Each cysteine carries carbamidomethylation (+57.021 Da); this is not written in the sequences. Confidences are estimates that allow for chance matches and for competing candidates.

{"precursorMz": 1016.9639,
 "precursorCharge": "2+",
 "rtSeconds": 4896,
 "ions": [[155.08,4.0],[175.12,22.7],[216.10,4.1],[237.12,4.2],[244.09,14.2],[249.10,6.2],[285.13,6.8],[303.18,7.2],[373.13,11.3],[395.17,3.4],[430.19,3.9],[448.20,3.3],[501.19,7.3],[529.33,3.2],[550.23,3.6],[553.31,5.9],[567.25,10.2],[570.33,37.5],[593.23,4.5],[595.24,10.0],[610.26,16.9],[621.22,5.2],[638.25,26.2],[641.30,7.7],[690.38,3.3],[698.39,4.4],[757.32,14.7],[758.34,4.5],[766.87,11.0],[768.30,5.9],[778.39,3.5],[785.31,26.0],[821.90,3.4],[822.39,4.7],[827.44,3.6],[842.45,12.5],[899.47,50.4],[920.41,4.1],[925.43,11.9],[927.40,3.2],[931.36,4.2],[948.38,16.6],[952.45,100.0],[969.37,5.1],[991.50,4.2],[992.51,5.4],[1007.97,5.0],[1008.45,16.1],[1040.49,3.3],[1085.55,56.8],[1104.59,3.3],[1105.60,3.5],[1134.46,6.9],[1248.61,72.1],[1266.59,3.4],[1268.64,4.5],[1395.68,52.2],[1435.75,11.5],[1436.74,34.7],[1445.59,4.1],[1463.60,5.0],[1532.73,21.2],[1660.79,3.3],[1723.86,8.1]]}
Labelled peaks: internal-PG (155.08), y(1) (175.12), a(2) (216.10), b(2) (244.09), internal-HF (285.13), y(2) (303.18), b(3) (373.13), internal-EQH (395.17), internal-HFY (448.20), b(4) (501.19), y(5)-NH3 (553.31), y(5) (570.33), a(5) (610.26), b(5)-NH3 (621.22), b(5) (638.25), y(6) (698.39), a(6) (757.32), y(13) 2+ (766.87), b(6)-NH3 (768.30), b(6) (785.31), y(14)-H2O 2+ (821.90), y(14)-NH3 2+ (822.39), y(8) (842.45), y(9) (899.47), b(7)-NH3 (931.36), b(7) (948.38), precursor-NH3 2+ (1008.45), y(10) (1085.55), b(8) (1134.46), y(11) (1248.61), y(12) (1395.68), b(12)-H2O (1445.59), b(12) (1463.60), y(13) (1532.73), y(14) (1660.79)
Peptide: NEEQHFYWGGSQPGIQR
Confidence: 99%
Formula: C90H125N27O28; Calculated monoisotopic mass: 2031.9187 Da; Precursor mass error: -2.7 ppm; Share of listed intensity explained: 67%; Bond coverage: 12 of 16; Stretches of unproven order: N1-E2, G10-S11, P13-I15
Another precursor seems to contribute: VNDEHPAYLASDEITTVR/2 at m/z 1015.50, with b(5) (595.24), y(9) (991.50), y(10) (1104.59), y(13) (1435.75)

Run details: Species sampled: Mus musculus. Experimental condition: genotype: wild type. The proteins had been digested by trypsin. Precursors were fragmented using HCD; instrument: Q Exactive Plus.